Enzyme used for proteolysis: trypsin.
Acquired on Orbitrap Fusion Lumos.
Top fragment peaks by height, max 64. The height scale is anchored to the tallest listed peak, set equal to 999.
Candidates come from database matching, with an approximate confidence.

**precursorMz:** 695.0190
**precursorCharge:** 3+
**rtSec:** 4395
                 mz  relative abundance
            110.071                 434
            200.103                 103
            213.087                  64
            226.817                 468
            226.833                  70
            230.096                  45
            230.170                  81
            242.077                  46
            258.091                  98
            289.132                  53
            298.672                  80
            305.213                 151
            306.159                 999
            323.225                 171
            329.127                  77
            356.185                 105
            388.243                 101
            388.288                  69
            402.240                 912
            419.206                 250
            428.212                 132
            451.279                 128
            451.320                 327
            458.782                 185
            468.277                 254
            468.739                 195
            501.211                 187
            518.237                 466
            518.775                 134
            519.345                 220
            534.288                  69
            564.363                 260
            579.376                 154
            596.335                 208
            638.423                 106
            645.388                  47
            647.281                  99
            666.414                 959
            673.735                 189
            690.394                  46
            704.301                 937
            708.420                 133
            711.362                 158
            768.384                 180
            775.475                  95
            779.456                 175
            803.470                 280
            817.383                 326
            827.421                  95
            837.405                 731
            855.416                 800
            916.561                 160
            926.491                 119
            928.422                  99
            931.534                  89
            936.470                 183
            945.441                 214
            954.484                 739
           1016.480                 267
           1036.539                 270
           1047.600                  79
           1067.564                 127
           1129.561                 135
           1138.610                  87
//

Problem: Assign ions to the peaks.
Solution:
200.10  internal AQ
213.09  internal PD
289.13  y(2)-NH3
305.21  cleaved tag
306.16  y(2)
428.21  internal QLGE
468.28  b(1)
501.21  y(4)-NH3
518.24  y(4)
596.34  b(2)
647.28  y(5)
704.30  y(6)
711.36  b(3)
768.38  b(4)
817.38  y(7)
827.42  a(5)
837.41  b(5)-H2O
855.42  b(5)
926.49  a(6)
928.42  y(8)-NH3
936.47  b(6)-H2O
945.44  y(8)
954.48  b(6)
1016.48  y(9)
1067.56  b(7)
1129.56  y(10)
1138.61  b(8)

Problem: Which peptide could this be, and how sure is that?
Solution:
* [+304.2071]-YQDGSVLAQLGEPDMR: 0.99